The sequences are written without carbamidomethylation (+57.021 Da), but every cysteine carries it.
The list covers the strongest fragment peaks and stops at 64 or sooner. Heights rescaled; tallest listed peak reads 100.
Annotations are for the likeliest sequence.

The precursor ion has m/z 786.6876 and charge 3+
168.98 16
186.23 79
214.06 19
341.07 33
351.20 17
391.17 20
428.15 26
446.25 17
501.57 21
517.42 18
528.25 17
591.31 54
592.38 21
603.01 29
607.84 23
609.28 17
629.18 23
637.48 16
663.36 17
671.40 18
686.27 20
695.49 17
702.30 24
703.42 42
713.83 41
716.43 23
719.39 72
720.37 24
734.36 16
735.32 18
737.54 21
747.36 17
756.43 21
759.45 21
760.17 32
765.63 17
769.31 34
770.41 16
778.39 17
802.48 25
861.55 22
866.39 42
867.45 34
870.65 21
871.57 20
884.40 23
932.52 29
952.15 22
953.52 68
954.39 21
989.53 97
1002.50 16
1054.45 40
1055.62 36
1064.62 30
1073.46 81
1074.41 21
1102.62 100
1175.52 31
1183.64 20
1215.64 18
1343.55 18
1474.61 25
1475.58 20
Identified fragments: 391.17 y3 +SER, 591.31 y5 +SI, 719.39 y6 +Q, 866.39 y7 +F, 953.52 y8 +S, 1054.45 y9 +T, 528.25 y9++, 1183.64 y10 +E, 1343.55 y11 +C, 1474.61 y12 +M, 870.65 y14++ +HQ, 1073.46 y17++ +YEI, 214.06 b2 +NV, 756.43 b6, 1175.52 b9 +QMC, 703.42 b11++ +ET, 702.30 y6-NH3, 663.36 y11-H2O++, 861.55 y14-H2O++, 186.23 a2, 884.40 b7 or b14++, 720.37 y6 isotope, 954.39 y8 isotope, 1475.58 y12 isotope
Best match: NVYEIHQMCETSFQSISER (0.99)
PTMs: only the fixed ones
Calculated monoisotopic mass: 2357.0416 Da
Precursor error: -0.3 ppm
Backbone bonds with an ion: 12 of 18
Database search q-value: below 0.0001
Measured neutral mass: 2357.041 Da

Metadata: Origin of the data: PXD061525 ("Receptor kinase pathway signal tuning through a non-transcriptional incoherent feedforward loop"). The sample comes from Arabidopsis thaliana. The study asks how CLE45 peptide signalling through the receptor kinase BAM3 regulates its downstream effector MAKR5 in Arabidopsis vascular development. MAKR5-GFP was immunoprecipitated from wild-type or bam3-2 backgrounds after mock or CLE45 treatment in three experiments (roots, seedlings, VISUAL-assay cotyledons). Interactors and MAKR5 phosphorylation were analysed by LC-MS/MS. Cleavage enzyme: trypsin. Instrument for these spectra: Orbitrap Fusion. Low-resolution MS/MS; allow 0.5 m/z on fragment masses.